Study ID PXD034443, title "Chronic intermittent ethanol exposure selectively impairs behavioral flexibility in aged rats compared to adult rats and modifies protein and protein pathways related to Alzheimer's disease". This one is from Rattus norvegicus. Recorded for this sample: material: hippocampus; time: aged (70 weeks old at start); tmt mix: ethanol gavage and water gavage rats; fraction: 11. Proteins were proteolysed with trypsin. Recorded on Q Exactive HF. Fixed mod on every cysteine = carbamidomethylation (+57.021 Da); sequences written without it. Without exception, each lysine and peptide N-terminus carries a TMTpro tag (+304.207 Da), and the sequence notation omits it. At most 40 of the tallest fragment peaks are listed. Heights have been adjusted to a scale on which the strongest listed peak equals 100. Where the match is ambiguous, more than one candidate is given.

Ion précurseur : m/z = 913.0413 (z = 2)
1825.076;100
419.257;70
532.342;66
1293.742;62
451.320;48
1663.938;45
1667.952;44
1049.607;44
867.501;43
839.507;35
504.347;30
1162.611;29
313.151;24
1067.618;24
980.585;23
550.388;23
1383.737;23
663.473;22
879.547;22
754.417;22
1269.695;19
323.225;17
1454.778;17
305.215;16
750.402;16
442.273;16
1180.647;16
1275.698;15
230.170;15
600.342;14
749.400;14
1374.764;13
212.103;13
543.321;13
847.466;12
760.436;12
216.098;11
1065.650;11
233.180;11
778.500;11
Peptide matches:
- NIPMSVTDIVK	near certain
Modified residues: only the fixed ones
Precursor mass error: +0.2 ppm
Share of listed intensity explained: 52%
Cleavages seen: 9 of 10
From protein: DnaJ (Hsp40) homolog, subfamily B, member 4 (Dnajb4, A0A9K3Y755)
Residues: 276-286
Protein's organism: Rattus norvegicus
Precursor neutral mass: 1824.068 Da
Order not shown by the fragments: P3-M4
Peak identities: 451.320 -> y1, 550.388 -> y2, 663.473 -> y3, 778.500 -> y4, 879.547 -> y5, 1065.650 -> y7, 1293.742 -> y9, 419.257 -> b1, 532.342 -> b2, 760.436 -> b4, 847.466 -> b5, 1162.611 -> b8, 1275.698 -> b9, 1374.764 -> b10, 504.347 -> a2, 1825.076 -> parent, 305.215 -> intact tag